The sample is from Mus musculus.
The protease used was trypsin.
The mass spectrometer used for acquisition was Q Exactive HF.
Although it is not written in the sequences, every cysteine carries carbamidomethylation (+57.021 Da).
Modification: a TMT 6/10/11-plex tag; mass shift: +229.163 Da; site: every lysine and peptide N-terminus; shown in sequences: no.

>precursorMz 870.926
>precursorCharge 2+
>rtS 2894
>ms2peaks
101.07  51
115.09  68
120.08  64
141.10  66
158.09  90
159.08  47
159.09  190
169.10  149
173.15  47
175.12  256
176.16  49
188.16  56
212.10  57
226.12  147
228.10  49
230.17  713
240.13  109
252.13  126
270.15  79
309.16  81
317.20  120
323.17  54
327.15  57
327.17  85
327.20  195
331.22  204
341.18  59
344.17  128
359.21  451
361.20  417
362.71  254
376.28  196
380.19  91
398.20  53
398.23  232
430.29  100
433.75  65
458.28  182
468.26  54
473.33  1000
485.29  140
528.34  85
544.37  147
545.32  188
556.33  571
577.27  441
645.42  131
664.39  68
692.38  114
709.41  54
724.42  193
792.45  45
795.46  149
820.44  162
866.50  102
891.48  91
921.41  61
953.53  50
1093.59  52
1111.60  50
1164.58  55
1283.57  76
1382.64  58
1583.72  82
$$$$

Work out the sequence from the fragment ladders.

Precursor m/z 870.926, charge 2+, neutral mass 1739.837 Da.

The y series is read from the C-terminus and starts from water plus a proton (19.018):
y1 175.12: +156.10 = R
y2 361.20: +186.08 = W
y4 577.27: +216.07 = a mass that would fit D + T, or E + S
y ion 921.41: +344.14 = a gap, not read here
y ion 1283.57: +362.16 = a gap, not read here
y ion 1382.64: +99.07 = V
Mass difference, last y ion to MH+: 358.20 = E with the terminal +229.16

b series, N-terminal end first, starting from the mass of a proton (1.007):
b1 359.21: +358.20 = E with the terminal +229.16
b2 458.28: +99.07 = V
b3 545.32: +87.04 = S
b4 692.38: +147.06 = F
b5 820.44: +128.06 = Q
b6 891.48: +71.04 = A
b ion 1164.58: +273.10 = a mass that would fit C(+57.02) + L/I, or S + W

From these steps alone: EVSFQA{273.10}{216.07}WR.

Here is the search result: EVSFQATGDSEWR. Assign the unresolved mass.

- TGD: calculated 273.096, observed 273.10
- SE: calculated 216.075, observed 216.07
Whole peptide: calculated 1739.832 Da, measured 1739.837.

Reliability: 0.99
Peak assignments: 101.07: imm Q, 120.08: imm F, 158.09: y1-NH3, 159.09: imm W, 175.12: y1, 230.17: intact tag, 331.22: a1, 344.17: y2-NH3, 359.21: b1, 361.20: y2, 430.29: a2, 458.28: b2, 545.32: b3, 577.27: y4, 664.39: a4, 692.38: b4, 792.45: a5, 820.44: b5, 891.48: b6, 921.41: y8, 1164.58: b9, 1283.57: y11, 1382.64: y12